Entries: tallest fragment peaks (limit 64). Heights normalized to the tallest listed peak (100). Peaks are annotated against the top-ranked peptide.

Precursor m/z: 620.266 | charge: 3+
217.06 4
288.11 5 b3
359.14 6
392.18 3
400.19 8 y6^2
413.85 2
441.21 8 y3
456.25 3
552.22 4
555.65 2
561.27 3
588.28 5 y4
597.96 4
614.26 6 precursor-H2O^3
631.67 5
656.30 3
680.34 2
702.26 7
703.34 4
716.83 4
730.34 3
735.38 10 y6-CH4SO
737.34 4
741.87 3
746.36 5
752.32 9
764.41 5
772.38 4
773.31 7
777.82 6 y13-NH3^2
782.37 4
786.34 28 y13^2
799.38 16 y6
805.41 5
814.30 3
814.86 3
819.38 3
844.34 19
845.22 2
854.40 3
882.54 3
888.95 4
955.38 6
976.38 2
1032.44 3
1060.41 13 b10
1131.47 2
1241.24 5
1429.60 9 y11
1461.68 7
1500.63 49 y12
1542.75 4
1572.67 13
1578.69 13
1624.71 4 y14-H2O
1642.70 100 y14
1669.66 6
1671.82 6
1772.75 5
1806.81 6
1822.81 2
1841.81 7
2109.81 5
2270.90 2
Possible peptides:
- SEAAADREDDPNFFKM(ox): 0.90
PTMs: oxidation on M16; Calculated monoisotopic mass: 1857.7839 Da; Protein's organism: Mus musculus; Measured neutral mass: 1857.776 Da

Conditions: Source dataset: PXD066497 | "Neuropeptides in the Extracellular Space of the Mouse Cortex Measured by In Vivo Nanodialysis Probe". Biological source: Mus musculus. Protease: none. Mass spectrometer used: timsTOF Pro.